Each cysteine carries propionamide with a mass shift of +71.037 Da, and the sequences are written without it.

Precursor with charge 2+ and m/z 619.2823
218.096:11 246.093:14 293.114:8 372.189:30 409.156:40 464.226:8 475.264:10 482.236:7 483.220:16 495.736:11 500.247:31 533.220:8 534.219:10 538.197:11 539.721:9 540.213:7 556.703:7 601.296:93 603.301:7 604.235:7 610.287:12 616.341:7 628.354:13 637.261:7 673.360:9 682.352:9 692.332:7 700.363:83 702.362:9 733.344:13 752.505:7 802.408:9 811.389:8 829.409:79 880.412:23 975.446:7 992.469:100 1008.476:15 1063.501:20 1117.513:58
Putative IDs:
1) CAYEVTQAN(-nh3)GK 65%
2) CAYEVTQ(-nh3)ANGK 5%
These differ only in where the modification sits.
Ion assignments for the first candidate: 218.096: a(2); 246.093: b(2); 293.114: int. YE; 372.189: y(4); 409.156: b(3); 483.220: y(5)-NH3; 500.247: y(5); 538.197: b(4); 601.296: y(6); 637.261: b(5); 682.352: y(7)-H2O; 700.363: y(7); 811.389: y(8)-H2O; 829.409: y(8); 975.446: y(9)-NH3; 992.469: y(9); 1063.501: y(10)

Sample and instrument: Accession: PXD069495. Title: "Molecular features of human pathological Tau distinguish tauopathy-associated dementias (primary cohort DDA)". Sample: Homo sapiens. Experimental condition: material: cerebral cortex; clinical group: Alzheimer disease; extract: sarkosyl-insoluble fraction. The peptides come from proteins digested with trypsin. Mass spectrometer: timsTOF Pro.